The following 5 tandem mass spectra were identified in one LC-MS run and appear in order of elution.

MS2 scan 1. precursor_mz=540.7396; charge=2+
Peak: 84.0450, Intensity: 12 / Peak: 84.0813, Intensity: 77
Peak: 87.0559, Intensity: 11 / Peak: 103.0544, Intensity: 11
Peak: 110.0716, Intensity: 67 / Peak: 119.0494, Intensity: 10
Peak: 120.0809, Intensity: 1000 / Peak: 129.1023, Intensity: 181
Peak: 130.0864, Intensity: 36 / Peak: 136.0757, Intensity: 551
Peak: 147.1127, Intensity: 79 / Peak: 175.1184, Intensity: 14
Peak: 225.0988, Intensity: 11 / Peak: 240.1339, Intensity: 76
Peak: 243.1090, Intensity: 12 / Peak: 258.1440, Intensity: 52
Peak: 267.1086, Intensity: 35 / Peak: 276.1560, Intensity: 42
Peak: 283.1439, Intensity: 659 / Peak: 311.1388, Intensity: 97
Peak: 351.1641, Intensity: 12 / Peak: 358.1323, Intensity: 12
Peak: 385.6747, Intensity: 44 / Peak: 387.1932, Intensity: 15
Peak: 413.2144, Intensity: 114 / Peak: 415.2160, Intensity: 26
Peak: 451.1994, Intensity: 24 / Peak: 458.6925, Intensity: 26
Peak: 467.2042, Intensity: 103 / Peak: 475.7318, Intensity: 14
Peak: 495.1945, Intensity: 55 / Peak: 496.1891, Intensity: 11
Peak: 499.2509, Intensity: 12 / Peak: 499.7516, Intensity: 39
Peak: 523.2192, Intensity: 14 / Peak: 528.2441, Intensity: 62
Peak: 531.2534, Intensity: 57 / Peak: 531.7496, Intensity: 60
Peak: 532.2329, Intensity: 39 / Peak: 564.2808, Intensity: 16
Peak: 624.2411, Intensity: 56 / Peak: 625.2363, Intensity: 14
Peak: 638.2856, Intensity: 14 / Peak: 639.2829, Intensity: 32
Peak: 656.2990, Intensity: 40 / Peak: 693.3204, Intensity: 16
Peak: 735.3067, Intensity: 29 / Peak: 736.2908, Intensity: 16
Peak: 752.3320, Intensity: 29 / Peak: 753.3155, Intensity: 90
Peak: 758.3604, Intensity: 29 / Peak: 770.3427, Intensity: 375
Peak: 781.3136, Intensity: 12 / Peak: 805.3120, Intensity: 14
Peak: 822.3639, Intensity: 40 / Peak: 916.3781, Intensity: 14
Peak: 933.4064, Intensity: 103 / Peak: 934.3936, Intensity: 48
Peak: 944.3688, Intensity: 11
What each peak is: 147.1127 y1 +K | 276.1560 y2 +E | 413.2144 y3 +H | 528.2441 y4 +D | 656.2990 y5 +Q | 770.3427 y6 +N | 385.6747 y6 2+ | 933.4064 y7 +Y | 467.2042 y7 2+ | 311.1388 b2 +FY | 129.1023 y1-H2O | 130.0864 y1-NH3 | 258.1440 y2-H2O | 638.2856 y5-H2O | 752.3320 y6-H2O | 753.3155 y6-NH3 | 916.3781 y7-NH3 | 458.6925 y7-NH3 2+ | 283.1439 a2 | 532.2329 parent-NH3 2+ | 243.1090 internal-NQ | 267.1086 internal-HE | 495.1945 internal-NQDH | 84.0450 E-H2O immonium | 84.0813 K-NH3 immonium | 87.0559 N immonium | 110.0716 H immonium | 120.0809 F immonium | 136.0757 Y immonium
Suggested sequence: FYNQDHEK - confident

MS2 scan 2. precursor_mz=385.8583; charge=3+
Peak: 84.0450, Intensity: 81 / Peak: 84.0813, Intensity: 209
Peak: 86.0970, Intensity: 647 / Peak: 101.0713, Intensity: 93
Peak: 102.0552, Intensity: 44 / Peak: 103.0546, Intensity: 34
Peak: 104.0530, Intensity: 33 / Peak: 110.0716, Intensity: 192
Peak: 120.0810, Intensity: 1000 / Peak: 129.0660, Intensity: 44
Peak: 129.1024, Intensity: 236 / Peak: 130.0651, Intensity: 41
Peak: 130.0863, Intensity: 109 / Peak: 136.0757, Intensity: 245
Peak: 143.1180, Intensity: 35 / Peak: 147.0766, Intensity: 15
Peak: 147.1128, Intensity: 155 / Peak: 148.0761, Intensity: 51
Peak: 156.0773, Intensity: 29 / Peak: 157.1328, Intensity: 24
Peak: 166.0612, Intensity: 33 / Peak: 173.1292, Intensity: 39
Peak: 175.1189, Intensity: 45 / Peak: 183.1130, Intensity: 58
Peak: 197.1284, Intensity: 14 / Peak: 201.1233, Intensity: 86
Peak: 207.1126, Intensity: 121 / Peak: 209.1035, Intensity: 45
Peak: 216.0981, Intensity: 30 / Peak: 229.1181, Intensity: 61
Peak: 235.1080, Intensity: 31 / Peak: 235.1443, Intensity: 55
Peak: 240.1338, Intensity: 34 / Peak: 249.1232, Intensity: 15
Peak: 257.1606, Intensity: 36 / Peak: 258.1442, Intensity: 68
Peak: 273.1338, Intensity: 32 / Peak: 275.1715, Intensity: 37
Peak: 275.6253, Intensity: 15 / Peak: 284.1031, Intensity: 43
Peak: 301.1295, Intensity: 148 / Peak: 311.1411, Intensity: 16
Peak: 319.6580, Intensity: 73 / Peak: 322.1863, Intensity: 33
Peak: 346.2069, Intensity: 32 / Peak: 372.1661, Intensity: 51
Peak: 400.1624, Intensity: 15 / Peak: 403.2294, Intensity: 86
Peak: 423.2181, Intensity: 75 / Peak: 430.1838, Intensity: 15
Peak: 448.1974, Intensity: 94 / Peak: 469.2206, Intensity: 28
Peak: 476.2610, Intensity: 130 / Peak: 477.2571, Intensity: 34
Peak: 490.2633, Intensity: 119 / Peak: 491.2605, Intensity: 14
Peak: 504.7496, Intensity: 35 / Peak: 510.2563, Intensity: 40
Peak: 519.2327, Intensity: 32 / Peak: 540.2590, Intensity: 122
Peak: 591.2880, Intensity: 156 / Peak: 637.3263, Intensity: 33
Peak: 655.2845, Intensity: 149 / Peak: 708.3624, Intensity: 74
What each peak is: 147.1128 y1 +K | 275.1715 y2 +Q | 346.2069 y3 +A | 403.2294 y4 +G | 490.2633 y5 +S | 637.3263 y6 +F | 708.3624 y7 +A | 423.2181 y8 2+ +H | 504.7496 y9 2+ +Y | 311.1411 b2 +FY | 448.1974 b3 +H | 519.2327 b4 +A | 129.1024 y1-H2O | 130.0863 y1-NH3 | 257.1606 y2-H2O | 258.1442 y2-NH3 | 430.1838 b3-H2O | 129.0660 internal-GA | 207.1126 internal-FS-CO | 209.1035 internal-HA | 216.0981 internal-SGA | 235.1080 internal-FS | 273.1338 internal-YH-CO | 301.1295 internal-YH | 372.1661 internal-YHA | 84.0450 Q-NH3 immonium | 84.0813 K-NH3 immonium | 101.0713 Q immonium | 110.0716 H immonium | 120.0810 F immonium | 136.0757 Y immonium
Suggested sequence: FYHAFSGAQK - confident

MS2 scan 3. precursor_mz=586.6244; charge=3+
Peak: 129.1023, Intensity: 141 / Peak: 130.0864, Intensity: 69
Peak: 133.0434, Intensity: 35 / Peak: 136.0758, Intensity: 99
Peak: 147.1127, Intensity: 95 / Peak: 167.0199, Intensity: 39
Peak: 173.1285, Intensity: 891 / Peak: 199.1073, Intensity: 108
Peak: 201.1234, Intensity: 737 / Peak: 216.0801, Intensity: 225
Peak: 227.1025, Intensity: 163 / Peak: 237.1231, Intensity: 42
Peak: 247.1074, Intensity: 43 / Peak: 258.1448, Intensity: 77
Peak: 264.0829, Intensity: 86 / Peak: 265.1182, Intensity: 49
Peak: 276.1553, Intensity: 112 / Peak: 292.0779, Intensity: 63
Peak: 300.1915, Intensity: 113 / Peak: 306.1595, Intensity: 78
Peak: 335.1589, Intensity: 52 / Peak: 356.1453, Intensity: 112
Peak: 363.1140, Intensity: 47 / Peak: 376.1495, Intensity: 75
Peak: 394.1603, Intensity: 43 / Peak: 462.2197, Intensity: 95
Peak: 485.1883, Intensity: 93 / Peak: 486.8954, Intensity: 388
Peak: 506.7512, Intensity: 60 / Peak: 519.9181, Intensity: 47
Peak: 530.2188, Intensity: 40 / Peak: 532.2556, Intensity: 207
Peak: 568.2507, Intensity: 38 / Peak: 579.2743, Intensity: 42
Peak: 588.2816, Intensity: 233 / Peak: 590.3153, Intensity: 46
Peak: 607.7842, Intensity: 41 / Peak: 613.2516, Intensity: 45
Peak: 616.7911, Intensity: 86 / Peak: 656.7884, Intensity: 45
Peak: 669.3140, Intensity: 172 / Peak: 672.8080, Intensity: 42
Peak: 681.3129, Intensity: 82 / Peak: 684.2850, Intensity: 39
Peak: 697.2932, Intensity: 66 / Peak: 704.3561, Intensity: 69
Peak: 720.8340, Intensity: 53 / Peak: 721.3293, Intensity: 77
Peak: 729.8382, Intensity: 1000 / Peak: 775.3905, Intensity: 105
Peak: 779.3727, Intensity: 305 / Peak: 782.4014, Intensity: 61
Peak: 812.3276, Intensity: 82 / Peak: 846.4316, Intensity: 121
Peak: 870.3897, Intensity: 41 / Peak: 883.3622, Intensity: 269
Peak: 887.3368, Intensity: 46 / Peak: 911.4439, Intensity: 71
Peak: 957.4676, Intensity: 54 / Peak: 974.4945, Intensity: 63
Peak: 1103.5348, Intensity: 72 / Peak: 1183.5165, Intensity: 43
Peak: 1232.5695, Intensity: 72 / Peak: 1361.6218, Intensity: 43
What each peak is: 147.1127 y1 +K | 276.1553 y2 +E | 462.2197 y4 +GE | 590.3153 y5 +K | 704.3561 y6 +N | 775.3905 y7 +A | 846.4316 y8 +A | 974.4945 y9 +Q | 1103.5348 y10 +E | 1232.5695 y11 +E | 616.7911 y11 2+ | 1361.6218 y12 +E | 681.3129 y12 2+ | 729.8382 y13 2+ +P | 486.8954 y13 3+ | 779.3727 y14 2+ +V | 519.9181 y14 3+ | 201.1234 b2 +SI | 300.1915 b3 +V | 129.1023 y1-H2O | 130.0864 y1-NH3 | 258.1448 y2-H2O | 957.4676 y9-NH3 | 607.7842 y11-H2O 2+ | 720.8340 y13-H2O 2+ | 721.3293 y13-NH3 2+ | 173.1285 a2 | 199.1073 internal-PE-CO | 227.1025 internal-PE | 356.1453 internal-PEE | 485.1883 internal-PEEE | 684.2850 internal-PEEEQA
Suggested sequence: SIVPEEEQAANKGEEK - confident
Taxon: Homo sapiens

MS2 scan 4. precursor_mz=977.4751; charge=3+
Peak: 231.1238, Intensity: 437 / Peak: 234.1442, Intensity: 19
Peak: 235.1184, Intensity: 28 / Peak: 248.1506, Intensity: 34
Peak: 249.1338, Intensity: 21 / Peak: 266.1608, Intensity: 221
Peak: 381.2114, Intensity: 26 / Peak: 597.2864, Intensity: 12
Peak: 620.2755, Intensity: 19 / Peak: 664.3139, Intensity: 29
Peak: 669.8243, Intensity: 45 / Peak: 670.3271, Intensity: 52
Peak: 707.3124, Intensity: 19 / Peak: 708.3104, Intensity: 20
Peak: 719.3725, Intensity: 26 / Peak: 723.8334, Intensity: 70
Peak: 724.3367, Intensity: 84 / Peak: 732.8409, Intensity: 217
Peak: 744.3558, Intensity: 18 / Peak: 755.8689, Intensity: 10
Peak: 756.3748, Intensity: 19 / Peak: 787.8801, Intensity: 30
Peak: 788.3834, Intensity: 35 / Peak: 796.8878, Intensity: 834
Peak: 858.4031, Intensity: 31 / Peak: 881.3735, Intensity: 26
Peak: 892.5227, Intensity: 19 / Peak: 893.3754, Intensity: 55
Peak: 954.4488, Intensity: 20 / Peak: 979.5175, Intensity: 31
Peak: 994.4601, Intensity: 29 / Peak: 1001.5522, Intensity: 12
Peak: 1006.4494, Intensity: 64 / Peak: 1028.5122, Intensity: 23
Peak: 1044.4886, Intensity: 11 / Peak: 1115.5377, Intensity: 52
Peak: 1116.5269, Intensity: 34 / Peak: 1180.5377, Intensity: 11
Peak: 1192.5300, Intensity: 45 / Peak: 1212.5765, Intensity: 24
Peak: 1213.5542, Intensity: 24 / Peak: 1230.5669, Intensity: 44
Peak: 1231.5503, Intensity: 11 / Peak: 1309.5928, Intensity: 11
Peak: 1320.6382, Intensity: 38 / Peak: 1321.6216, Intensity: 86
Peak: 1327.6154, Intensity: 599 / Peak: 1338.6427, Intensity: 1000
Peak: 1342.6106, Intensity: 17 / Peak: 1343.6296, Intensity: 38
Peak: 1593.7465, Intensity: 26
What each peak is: 234.1442 y2 +SK | 381.2114 y3 +F | 597.2864 y5 +SE | 744.3558 y6 +F | 858.4031 y7 +N | 1044.4886 y9 +SV | 1115.5377 y10 +A | 1230.5669 y11 +D | 1327.6154 y12 +P | 664.3139 y12 2+ | 732.8409 y13 2+ +H | 796.8878 y14 2+ +K | 1338.6427 b10 | 669.8243 b10 2+ | 1213.5542 y11-NH3 | 1309.5928 y12-H2O | 723.8334 y13-H2O 2+ | 724.3367 y13-NH3 2+ | 787.8801 y14-H2O 2+ | 788.3834 y14-NH3 2+ | 1320.6382 b10-H2O | 1321.6216 b10-NH3 | 1028.5122 b17-NH3 2+ | 235.1184 internal-HP | 266.1608 internal-HK | 670.3271 b10 2+ isotope
Suggested sequence: [Acetyl]-VQTC[Carbamidomethyl]REEHKKKHPDASVNFSEFSK - fairly confident
Taxon: Homo sapiens

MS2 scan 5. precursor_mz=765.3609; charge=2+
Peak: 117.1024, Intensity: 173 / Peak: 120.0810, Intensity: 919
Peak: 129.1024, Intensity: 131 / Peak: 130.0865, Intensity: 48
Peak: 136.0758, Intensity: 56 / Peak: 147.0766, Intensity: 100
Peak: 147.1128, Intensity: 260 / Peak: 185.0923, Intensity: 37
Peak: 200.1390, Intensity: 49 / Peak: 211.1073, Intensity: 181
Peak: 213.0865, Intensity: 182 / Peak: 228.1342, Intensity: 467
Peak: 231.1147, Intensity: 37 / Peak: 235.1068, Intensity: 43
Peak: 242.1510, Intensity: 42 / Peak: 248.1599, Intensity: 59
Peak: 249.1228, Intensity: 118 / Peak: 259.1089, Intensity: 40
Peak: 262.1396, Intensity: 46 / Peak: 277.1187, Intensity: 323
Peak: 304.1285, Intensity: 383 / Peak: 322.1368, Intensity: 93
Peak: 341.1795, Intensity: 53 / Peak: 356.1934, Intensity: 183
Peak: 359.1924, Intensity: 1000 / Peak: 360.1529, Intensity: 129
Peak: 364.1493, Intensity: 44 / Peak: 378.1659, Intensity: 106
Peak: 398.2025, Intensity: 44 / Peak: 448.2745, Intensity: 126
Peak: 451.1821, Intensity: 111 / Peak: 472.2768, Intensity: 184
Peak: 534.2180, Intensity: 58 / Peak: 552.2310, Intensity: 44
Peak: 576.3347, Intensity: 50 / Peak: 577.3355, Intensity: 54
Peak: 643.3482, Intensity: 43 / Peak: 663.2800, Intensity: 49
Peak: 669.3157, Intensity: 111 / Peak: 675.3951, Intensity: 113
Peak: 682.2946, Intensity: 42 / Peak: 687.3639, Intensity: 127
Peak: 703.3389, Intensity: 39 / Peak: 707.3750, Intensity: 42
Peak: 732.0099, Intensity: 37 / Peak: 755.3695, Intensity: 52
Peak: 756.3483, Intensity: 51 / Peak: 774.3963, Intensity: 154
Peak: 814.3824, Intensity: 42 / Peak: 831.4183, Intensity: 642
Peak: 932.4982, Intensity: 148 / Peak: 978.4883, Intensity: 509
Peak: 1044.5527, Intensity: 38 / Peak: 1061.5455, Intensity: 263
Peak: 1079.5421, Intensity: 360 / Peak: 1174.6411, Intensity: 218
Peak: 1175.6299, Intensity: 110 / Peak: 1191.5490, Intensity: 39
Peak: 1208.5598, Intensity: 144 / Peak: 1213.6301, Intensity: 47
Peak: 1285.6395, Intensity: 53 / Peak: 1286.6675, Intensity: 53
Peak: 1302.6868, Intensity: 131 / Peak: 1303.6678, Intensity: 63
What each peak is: 147.1128 y1 +K | 262.1396 y2 +D | 359.1924 y3 +P | 472.2768 y4 +L | 687.3639 y6 +SQ | 774.3963 y7 +S | 831.4183 y8 +G | 978.4883 y9 +F | 1079.5421 y10 +T | 322.1368 b3 +SSF | 451.1821 b4 +E | 552.2310 b5 +T | 129.1024 y1-H2O | 130.0865 y1-NH3 | 341.1795 y3-H2O | 814.3824 y8-NH3 | 1191.5490 y11-NH3 | 669.3157 y12-H2O 2+ | 304.1285 b3-H2O | 534.2180 b5-H2O | 147.0766 a2 | 756.3483 parent-H2O 2+ | 185.0923 internal-PD-CO | 213.0865 internal-PD | 231.1147 internal-TF-H2O | 235.1068 internal-SF | 242.1510 internal-QL | 249.1228 internal-TF | 259.1089 internal-FE-H2O | 277.1187 internal-FE | 360.1529 internal-GSSQ | 364.1493 internal-SFE | 378.1659 internal-FET | 120.0810 F immonium
Suggested sequence: SSFETFGSSQLPDK - confident
Taxon: Homo sapiens

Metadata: Sampled organism(s): Homo sapiens. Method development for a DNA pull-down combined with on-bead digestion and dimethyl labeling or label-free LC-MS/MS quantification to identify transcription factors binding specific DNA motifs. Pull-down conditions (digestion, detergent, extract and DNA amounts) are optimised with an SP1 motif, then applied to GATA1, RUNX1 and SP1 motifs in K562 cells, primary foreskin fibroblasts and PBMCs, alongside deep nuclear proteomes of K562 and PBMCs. Sample conditions: material: peripheral blood mononuclear cell nuclear extract; treatment: none (nuclear proteome); extract: nuclear extract, FASP digest; method: label-free, SAX fractionation; fraction: SAX pH 8. Which fragmentation method? HCD.